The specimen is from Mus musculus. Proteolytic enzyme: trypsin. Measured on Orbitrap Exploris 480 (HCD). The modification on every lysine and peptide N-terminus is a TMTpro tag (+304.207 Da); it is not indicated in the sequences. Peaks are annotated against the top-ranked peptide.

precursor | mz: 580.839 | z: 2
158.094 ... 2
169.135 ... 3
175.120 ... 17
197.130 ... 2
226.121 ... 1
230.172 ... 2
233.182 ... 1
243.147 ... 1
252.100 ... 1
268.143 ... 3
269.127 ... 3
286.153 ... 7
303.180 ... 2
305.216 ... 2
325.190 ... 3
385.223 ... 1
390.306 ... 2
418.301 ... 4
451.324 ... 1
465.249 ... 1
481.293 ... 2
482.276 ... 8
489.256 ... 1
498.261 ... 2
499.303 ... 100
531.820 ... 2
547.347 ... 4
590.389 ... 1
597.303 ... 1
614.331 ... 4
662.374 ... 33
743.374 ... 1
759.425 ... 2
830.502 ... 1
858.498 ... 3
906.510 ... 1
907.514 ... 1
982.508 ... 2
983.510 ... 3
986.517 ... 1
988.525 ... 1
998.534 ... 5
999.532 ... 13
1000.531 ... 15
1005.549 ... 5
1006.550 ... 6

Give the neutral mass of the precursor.
1159.663 Da. Working: subtract the proton mass 1.00728 from the m/z, then multiply by 2.

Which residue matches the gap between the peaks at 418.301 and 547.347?
They sit 129.046 apart, and that matches glutamate (E) (residue mass 129.043).

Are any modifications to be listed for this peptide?
No, there is none to report.

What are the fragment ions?
175.120 = y1; 303.180 = y2; 499.303 = y4; 614.331 = y5; 743.374 = y6; 418.301 = b1; 547.347 = b2; 662.374 = b3; 759.425 = b4; 858.498 = b5; 158.094 = y1-17; 286.153 = y2-17; 385.223 = y3-17; 481.293 = y4-18; 482.276 = y4-17; 597.303 = y5-17; 390.306 = a1; 830.502 = a5; 169.135 = int(PV-28); 197.130 = int(PV); 325.190 = int(PVQ); 305.216 = tag ion

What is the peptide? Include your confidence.
LEDPVQR
Certainty: confident, 99%
Could also be: none

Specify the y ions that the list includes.
y1, y2, y4, y5 and y6.

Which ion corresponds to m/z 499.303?
The peak at m/z 499.303 is assigned to y4, which represents the last 4 residues (PVQR), charge 1+.